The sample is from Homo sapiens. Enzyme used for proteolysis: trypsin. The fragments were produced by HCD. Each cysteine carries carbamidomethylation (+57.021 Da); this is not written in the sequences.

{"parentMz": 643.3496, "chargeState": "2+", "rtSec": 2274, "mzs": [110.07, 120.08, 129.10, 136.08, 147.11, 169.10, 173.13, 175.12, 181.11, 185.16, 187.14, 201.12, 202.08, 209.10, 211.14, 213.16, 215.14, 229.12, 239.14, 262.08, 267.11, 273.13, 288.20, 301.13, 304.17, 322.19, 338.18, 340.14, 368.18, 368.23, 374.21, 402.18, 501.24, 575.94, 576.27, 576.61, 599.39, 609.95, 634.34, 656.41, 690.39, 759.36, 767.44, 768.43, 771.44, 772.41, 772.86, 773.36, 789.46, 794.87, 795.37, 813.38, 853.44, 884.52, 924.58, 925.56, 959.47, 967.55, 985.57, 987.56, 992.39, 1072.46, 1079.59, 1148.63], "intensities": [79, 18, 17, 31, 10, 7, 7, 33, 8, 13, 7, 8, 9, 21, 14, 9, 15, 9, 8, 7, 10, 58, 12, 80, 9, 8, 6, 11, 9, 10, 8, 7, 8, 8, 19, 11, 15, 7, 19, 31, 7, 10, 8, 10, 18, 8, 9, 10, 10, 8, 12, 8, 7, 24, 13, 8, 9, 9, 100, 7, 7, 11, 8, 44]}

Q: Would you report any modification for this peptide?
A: No, none to report.

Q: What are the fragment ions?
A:
985.57,y9
301.13,b2
110.07,immonium H
273.13,a2
1148.63,y10
175.12,y1
136.08,immonium Y
656.41,y6
884.52,y8
634.34,parent-H2O²⁺
771.44,y7
215.14,internal TL
211.14,internal LP
288.20,y2
368.23,y3-NH3
967.55,y9-H2O
229.12,internal LD
201.12,internal SL
173.13,internal SL-CO
187.14,internal TL-CO
402.18,b3

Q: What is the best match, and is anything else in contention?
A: HYTLDASLPLR, probability 0.99

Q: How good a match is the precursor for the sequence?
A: Error +1.6 ppm vs. calculated m/z 643.3486.

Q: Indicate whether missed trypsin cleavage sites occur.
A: No site was missed.

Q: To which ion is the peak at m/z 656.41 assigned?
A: You are looking at y6 at m/z 656.41, which corresponds to the last 6 residues (ASLPLR), charge 1+.